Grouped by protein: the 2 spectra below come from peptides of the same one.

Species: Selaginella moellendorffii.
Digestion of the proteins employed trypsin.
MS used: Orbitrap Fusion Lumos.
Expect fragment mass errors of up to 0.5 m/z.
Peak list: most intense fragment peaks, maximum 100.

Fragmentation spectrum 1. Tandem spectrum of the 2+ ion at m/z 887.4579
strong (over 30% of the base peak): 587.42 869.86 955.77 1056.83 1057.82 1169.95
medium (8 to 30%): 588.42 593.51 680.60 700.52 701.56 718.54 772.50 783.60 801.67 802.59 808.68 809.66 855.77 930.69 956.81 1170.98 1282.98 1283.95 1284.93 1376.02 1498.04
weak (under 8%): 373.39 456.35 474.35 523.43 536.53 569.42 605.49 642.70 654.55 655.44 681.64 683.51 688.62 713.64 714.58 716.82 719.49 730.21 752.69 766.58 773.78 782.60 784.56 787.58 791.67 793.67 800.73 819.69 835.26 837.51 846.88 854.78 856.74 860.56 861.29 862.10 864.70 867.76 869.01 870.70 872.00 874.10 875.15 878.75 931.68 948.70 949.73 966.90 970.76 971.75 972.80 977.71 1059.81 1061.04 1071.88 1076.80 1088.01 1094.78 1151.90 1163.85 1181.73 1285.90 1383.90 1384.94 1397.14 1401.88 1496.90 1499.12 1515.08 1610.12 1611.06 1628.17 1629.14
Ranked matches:
#1 EM[+15.9949]TNLLTFQSGYLIK (prob. 99%)
Peak annotations: 373.39 is y3 | 474.35 is b4-H2O | 536.53 is y4 | 587.42 is b5-H2O | 593.51 is y5 | 605.49 is b5 | 680.60 is y6 | 681.64 is y6 iso1 | 700.52 is b6-H2O | 718.54 is b6 | 719.49 is b6 iso1 | 801.67 is b7-H2O | 808.68 is y7 | 809.66 is y7 iso1 | 819.69 is b7 | 948.70 is b8-H2O | 949.73 is b8-NH3 | 955.77 is y8 | 956.81 is y8 iso1 | 1056.83 is y9 | 1057.82 is y9 iso1 | 1076.80 is b9-H2O | 1094.78 is b9 | 1151.90 is y10-H2O | 1169.95 is y10 | 1170.98 is y10 iso1 | 1181.73 is b10 | 1282.98 is y11 | 1283.95 is y11 iso1 | 1383.90 is b12-H2O | 1401.88 is b12 | 1496.90 is b13-H2O | 1498.04 is y13 | 1499.12 is y13 iso1 | 1611.06 is b14-NH3

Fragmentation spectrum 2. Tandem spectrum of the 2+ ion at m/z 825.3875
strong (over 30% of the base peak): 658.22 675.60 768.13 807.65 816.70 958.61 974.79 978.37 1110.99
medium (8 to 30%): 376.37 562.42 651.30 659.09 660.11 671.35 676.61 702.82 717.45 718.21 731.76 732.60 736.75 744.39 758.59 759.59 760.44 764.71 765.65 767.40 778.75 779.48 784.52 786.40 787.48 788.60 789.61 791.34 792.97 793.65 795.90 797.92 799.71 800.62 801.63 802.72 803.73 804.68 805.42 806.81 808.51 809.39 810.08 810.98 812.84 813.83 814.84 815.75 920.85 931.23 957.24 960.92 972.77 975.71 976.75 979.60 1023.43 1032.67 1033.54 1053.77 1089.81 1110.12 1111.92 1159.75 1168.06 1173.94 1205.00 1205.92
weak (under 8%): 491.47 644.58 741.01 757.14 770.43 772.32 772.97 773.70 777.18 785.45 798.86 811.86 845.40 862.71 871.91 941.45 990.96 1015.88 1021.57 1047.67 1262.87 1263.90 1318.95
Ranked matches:
#1 DTDNDDWIIADTKK (prob. 99%)
Peak annotations: 376.37 is y3 | 491.47 is y4 | 562.42 is y5 | 658.22 is b6-H2O | 659.09 is b6-H2O iso1 | 660.11 is y11^2+ | 675.60 is y6 | 676.61 is y6 iso1 | 768.13 is y13^2+ | 788.60 is y7 | 789.61 is y7 iso1 | 816.70 is precursor-H2O^2+ | 845.40 is b7-NH3 | 862.71 is b7 | 958.61 is b8-NH3 | 974.79 is y8 | 1089.81 is y9 | 1159.75 is b10 | 1205.00 is y10 | 1318.95 is y11

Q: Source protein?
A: Agglutinin domain-containing protein (SELMODRAFT_431850, D8TE00).

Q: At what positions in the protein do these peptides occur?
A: DTDNDDWIIADTKK (56-69), EMTNLLTFQSGYLIK (231-245).

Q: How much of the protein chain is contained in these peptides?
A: Of the 533 residues in the protein, the peptides cover 29, or 5%.